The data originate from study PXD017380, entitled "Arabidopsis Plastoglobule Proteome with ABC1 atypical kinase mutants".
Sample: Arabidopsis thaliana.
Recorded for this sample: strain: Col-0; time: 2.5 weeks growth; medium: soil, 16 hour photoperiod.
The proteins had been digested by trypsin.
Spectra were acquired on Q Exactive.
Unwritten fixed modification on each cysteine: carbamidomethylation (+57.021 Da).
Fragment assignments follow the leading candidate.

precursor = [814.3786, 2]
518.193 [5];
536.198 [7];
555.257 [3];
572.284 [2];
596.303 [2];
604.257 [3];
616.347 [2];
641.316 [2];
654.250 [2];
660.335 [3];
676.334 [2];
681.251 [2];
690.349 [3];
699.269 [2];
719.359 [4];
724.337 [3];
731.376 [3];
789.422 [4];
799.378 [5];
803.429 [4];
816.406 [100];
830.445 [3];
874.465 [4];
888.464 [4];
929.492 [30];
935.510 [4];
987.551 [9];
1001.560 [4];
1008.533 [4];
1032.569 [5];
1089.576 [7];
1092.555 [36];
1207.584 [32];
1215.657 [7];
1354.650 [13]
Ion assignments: 518.193 (b5-18), 536.198 (b5), 555.257 (y4-17), 572.284 (y4), 681.251 (b6-18), 699.269 (b6), 719.359 (y5), 799.378 (y6-17), 816.406 (y6), 929.492 (y7), 1092.555 (y8), 1207.584 (y9), 1354.650 (y10)
Call: TGDFDYLPFFYSR
Match probability: 99%
PTMs: none; Mass error: +4.4 ppm; Bonds covered: 7 of 12; Neutral mass: 1626.743 Da; Order not fixed by the main ion series: T1-D3, F10-R13